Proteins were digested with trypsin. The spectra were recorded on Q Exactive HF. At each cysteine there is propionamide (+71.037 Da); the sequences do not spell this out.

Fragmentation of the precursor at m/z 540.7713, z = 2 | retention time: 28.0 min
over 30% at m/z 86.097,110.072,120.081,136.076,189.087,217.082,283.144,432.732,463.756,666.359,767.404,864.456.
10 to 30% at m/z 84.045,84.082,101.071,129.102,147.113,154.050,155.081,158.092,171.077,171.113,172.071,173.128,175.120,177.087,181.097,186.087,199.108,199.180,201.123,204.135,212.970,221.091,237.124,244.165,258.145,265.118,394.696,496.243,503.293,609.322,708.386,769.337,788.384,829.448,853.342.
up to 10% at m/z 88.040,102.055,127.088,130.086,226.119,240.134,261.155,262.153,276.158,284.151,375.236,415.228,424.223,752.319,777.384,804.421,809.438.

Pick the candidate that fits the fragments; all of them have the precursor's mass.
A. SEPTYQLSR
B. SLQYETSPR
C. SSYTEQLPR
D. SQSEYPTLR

SEPTYQLSR, candidate A. For the b and y ions, the match counts are 9 for A, 2 for B, 1 for C and 1 for D.

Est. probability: 0.99
What each peak is: y_7 2+ = 432.732, Imm-L/I = 86.097, Imm-Y = 136.076, y_7 = 864.456, a_2 = 189.087, b_2 = 217.082, y_5 = 666.359, y_6 = 767.404, y_4 = 503.293, Imm-E-H2O = 84.045, y_1 = 175.120, Imm-Q = 101.071, y_1-NH3 = 158.092, y_3 = 375.236, Imm-E = 102.055, y_2 = 262.153, y_7-NH3 2+ = 424.223